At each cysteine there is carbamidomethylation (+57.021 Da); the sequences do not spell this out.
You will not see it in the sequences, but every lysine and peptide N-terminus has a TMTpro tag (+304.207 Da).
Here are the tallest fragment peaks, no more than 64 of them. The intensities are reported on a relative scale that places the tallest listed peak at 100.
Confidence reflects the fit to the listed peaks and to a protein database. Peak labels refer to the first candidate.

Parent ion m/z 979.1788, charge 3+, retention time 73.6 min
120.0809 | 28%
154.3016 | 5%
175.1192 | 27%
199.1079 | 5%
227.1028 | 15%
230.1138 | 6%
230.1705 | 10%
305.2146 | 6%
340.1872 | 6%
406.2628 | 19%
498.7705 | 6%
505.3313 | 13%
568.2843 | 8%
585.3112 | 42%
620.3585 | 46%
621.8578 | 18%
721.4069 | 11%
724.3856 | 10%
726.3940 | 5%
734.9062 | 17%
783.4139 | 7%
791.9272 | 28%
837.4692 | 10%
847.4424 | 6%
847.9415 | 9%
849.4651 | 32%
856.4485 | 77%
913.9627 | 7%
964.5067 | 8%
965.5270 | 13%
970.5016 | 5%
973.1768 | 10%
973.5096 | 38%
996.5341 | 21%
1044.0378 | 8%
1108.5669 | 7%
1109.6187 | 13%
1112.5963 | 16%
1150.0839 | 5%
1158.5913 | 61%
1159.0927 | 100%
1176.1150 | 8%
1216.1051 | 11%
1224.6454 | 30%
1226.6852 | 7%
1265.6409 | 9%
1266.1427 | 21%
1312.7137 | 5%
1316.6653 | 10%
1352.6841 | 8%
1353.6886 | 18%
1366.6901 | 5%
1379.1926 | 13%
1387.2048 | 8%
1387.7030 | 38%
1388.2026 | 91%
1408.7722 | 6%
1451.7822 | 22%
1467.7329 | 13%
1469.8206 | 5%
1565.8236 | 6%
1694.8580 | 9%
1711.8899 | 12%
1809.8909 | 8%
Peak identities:
* 175.1192 = y1 +R
* 585.3112 = y5
* 621.8578 = y10^2
* 734.9062 = y12^2 +PE
* 791.9272 = y13^2 +N
* 1711.8899 = y14 +E
* 856.4485 = y14^2
* 913.9627 = y15^2 +D
* 970.5016 = y16^2 +I
* 1044.0378 = y17^2 +F
* 1158.5913 = y19^2 +TQ
* 1216.1051 = y20^2 +D
* 1265.6409 = y21^2 +V
* 406.2628 = b1 +T
* 505.3313 = b2 +V
* 620.3585 = b3 +D
* 721.4069 = b4 +T
* 849.4651 = b5 +Q
* 996.5341 = b6 +F
* 1109.6187 = b7 +I
* 1224.6454 = b8 +D
* 1353.6886 = b9 +E
* 1467.7329 = b10 +N
* 1176.1150 = b17^2
* 568.2843 = y5-NH3
* 724.3856 = y6-NH3
* 837.4692 = y7-NH3
* 965.5270 = y8-NH3
* 1112.5963 = y9-NH3
* 1451.7822 = y12-NH3
* 726.3940 = y12-NH3^2
* 1565.8236 = y13-NH3
* 783.4139 = y13-NH3^2
* 1694.8580 = y14-NH3
* 847.4424 = y14-H2O^2
* 847.9415 = y14-NH3^2
* 1809.8909 = y15-NH3
* 1150.0839 = y19-NH3^2
* 973.1768 = p-H2O^3
* 973.5096 = p-NH3^3
* 199.1079 = internal PE-CO
* 227.1028 = internal PE
* 230.1138 = internal TQ
* 340.1872 = internal PEL
* 120.0809 = immonium F
* 305.2146 = whole tag
* 1159.0927 = y19^2 M+1
* 1266.1427 = y21^2 M+1
Proposed peptides:
#1 TVDTQFIDENPELFQLRPAQNR (0.99)
Mass error: -0.5 ppm
Explained intensity: 80%
Neutral mass: 2934.515 Da

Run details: The sample was obtained from Mus musculus. Sample conditions: extract: streptavidin-enriched biotinylated proteins; fraction: fraction 5. Digestion protease: trypsin. Fragmentation type: HCD.